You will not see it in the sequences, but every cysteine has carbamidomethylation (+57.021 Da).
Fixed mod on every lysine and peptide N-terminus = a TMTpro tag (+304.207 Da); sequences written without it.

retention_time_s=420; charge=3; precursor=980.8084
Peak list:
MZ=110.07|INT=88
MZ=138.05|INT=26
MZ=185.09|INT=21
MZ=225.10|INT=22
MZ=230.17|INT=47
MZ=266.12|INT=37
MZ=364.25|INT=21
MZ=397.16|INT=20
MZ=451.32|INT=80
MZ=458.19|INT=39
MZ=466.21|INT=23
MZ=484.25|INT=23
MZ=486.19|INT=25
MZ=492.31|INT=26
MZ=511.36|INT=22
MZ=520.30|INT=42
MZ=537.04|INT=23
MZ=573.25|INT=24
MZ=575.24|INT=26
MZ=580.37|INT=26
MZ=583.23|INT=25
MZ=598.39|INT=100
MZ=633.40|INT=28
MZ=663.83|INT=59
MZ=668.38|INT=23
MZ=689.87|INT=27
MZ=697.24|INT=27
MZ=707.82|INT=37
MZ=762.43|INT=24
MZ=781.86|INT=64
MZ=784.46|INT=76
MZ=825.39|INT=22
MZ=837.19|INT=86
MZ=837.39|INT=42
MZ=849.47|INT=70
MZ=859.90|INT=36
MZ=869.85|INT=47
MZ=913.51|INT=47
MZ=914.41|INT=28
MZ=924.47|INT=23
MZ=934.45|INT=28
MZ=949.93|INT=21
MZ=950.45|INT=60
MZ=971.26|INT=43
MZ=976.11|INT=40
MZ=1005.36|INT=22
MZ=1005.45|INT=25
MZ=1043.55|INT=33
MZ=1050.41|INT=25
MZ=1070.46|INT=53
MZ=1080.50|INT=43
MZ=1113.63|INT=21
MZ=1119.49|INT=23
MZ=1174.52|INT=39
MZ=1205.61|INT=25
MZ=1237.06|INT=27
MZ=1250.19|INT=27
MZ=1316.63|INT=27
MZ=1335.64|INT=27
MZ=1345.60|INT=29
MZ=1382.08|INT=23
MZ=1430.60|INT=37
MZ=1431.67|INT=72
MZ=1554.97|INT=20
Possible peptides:
1) SQLESHSDQN[Deamidated]MHQAEEWFK (prob. 85%)
2) SQLESHSDQ[Deamidated]NMHQAEEWFK (prob. 5%)
Calculated mass: 2939.4005 Da; Precursor error: +1.0 ppm; Explained intensity: 47%; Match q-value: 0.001; Protein: Neurofilament medium polypeptide (NEFM, P07197); Residues: 275-293; Organism: Homo sapiens; Measured neutral mass: 2939.403 Da; Stretches of unproven order: S1-Q2, H6-S7, D8-Q9, H12-Q13
Fragment annotation (first sequence):
110.07	Imm-H
225.10	SH internal
266.12	HQ internal
364.25	a1
397.16	MHQ internal
451.32	y1
466.21	HQAE internal
492.31	a2
520.30	b2
598.39	y2
633.40	b3
689.87	y8^2+
707.82	b10-17^2+
762.43	b4
781.86	b11^2+
784.46	y3
849.47	b5
913.51	y4
914.41	b13^2+
934.45	y12^2+
949.93	b14^2+
1005.45	b15-18^2+
1070.46	b16-17^2+
1237.06	b18-17^2+
1316.63	b9
1431.67	b10

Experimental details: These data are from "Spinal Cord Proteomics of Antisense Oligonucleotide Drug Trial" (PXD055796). Sample: Homo sapiens. Sample conditions: run type: fraction series; material: spinal cord tissue; extract: high-pH reversed-phase peptide fraction; fraction: 56. Digestion protease: trypsin. For these measurements the instrument was Orbitrap Astral and fragmentation was done by HCD.